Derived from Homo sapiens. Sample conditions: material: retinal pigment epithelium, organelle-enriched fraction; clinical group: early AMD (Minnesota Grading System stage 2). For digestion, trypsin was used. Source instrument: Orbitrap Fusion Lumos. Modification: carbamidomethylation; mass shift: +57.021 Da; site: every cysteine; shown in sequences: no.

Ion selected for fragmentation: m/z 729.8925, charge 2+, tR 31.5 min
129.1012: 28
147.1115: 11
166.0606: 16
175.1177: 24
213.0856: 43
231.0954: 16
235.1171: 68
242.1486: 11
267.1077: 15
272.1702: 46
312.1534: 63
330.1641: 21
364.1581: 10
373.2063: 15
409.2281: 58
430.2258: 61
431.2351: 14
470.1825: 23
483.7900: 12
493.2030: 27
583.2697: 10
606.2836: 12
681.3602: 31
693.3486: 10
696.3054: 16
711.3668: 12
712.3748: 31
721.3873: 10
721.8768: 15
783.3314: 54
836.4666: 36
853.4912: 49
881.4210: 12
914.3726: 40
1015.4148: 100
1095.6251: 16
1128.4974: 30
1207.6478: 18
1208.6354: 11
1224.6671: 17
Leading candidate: PHEELPSLQRPR - 99%
Elemental formula: C63H103N21O19
Calculated monoisotopic mass: 1457.7739 Da
Explained intensity: 34%
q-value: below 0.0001
Protein's organism: Homo sapiens
Identified fragments:
235.1171: b(2)
853.4912: y(7)
272.1702: y(2)
836.4666: y(7)-NH3
681.3602: y(11)^2
493.2030: b(4)
175.1177: y(1)
1207.6478: y(10)-NH3
1224.6671: y(10)
1095.6251: y(9)
606.2836: b(5)
483.7900: y(8)^2
721.3873: p-NH3^2
364.1581: b(3)
Looks chimeric with: ETVITMSGDDHPR [z=2] - b(2) 231.0954, b(3) 330.1641, y(3) 409.2281, y(6) 696.3054, y(7) 783.3314, y(8) 914.3726, y(9) 1015.4148, y(10) 1128.4974